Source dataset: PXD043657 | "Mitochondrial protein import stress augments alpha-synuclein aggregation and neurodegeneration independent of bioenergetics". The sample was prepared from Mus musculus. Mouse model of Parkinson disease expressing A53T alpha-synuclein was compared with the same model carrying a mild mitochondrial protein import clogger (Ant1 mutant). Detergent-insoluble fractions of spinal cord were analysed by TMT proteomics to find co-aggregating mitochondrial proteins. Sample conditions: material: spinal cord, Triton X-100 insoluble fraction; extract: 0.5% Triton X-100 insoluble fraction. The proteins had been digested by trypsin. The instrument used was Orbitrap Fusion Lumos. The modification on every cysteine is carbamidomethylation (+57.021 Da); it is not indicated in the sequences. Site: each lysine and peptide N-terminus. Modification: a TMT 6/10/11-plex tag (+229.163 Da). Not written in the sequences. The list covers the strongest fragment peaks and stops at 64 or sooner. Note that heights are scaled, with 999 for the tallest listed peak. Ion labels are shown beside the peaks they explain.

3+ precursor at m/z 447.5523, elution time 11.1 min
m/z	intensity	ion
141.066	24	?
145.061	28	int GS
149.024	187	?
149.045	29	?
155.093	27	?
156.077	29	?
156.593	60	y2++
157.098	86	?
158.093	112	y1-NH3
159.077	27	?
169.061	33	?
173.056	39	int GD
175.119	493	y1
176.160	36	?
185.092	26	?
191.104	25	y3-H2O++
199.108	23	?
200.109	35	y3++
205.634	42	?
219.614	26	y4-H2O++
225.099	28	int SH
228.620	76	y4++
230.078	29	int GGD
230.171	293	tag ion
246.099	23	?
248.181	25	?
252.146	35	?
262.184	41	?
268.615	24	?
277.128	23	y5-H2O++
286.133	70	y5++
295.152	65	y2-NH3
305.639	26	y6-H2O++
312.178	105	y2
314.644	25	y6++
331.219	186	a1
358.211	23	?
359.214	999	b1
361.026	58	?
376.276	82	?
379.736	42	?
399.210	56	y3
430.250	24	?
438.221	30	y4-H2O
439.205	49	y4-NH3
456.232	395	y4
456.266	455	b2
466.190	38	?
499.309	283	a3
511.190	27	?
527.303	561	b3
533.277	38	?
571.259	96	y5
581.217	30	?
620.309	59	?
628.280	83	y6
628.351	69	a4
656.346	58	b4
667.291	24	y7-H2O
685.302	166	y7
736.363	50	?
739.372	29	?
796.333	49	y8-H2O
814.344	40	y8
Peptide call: EPAEGGDGSHR
Estimated confidence: 99%
Close rivals: none
Mass error: +2.3 ppm; Share of listed intensity explained: 81%; Bond coverage: 10 of 10; Protein's organism: Mus musculus; Order not fixed by the main ion series: none